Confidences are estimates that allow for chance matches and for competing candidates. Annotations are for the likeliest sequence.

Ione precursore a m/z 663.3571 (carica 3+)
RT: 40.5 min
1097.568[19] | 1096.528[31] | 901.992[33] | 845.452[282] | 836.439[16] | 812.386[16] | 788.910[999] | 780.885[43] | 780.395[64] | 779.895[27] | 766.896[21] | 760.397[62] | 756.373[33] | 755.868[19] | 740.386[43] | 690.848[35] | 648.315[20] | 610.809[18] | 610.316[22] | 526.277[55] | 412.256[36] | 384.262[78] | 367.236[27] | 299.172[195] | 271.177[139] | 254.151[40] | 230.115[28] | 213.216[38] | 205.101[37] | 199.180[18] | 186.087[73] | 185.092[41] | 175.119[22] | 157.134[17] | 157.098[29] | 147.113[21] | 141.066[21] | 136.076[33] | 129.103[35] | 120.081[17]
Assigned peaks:
- 175.119: y1
- 1096.528: y9
- 690.848: y11++
- 740.386: y12++
- 788.910: y13++
- 845.452: y14++
- 901.992: y15++
- 186.087: b3
- 299.172: b4
- 412.256: b5
- 780.395: y13-NH3++
- 836.439: y14-H2O++
- 271.177: a4
- 384.262: a5
- 136.076: imm. Y
Call: GGAILPVQRPD[Carbamidomethyl]VTTTYSR, probability 0.35
Observed mass: 1987.049 Da

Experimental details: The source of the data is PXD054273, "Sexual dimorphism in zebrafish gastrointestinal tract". The sample was obtained from Danio rerio. Sample conditions: material: gastrointestinal tract. The protease used was trypsin. MS2 spectra: HCD, acquired on Q Exactive HF.